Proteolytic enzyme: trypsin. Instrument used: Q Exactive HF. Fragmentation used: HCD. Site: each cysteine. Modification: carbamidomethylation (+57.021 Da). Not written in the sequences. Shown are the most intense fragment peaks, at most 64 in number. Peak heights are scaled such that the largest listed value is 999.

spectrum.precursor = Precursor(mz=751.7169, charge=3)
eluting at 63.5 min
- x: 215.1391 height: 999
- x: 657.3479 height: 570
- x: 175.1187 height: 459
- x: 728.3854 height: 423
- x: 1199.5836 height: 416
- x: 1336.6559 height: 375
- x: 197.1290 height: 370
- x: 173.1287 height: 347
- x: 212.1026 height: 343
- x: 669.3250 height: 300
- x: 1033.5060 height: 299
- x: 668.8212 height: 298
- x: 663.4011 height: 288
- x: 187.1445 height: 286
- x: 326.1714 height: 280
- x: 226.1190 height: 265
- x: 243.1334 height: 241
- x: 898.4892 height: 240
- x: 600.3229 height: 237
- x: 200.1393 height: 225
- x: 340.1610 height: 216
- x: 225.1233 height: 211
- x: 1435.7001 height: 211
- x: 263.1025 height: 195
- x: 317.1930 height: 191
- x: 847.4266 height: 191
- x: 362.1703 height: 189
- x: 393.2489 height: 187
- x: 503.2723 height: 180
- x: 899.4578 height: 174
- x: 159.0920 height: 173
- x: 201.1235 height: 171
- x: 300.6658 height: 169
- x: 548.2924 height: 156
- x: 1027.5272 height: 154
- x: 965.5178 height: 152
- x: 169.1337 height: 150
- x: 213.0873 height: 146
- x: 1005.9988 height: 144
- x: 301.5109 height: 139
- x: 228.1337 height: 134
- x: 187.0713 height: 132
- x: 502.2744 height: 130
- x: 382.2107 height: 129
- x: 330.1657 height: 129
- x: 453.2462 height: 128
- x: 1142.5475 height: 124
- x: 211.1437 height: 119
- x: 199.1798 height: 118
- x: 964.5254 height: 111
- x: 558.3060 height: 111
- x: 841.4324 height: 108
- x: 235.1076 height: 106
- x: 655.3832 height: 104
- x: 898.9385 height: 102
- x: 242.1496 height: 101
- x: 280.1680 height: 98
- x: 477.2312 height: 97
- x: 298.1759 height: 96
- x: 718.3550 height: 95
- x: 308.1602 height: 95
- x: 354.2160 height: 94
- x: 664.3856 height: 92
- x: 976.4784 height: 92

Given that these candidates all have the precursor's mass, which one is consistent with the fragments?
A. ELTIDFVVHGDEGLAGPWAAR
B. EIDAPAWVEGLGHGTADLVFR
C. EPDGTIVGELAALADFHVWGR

Candidate A. Per candidate, the matched b and y ions number 19 for A, 3 for B and 1 for C.

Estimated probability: 99%
Annotation: 175.1187 y1; 317.1930 y3; 503.2723 y4; 600.3229 y5; 300.6658 y5(2+); 657.3479 y6; 728.3854 y7; 898.4892 y9; 1027.5272 y10; 1142.5475 y11; 1199.5836 y12; 1336.6559 y13; 668.8212 y13(2+); 1435.7001 y14; 718.3550 y14(2+); 841.4324 y16(2+); 898.9385 y17(2+); 1005.9988 y19(2+); 243.1334 b2; 225.1233 b2-H2O; 326.1714 b3-H2O; 669.3250 b12-H2O(2+); 215.1391 a2; 187.0713 internal EG; 226.1190 internal AGP; 235.1076 internal DF-CO; 242.1496 internal GLA; 263.1025 internal DF; 330.1657 internal TID; 362.1703 internal DFV; 477.2312 internal TIDF; 159.0920 imm W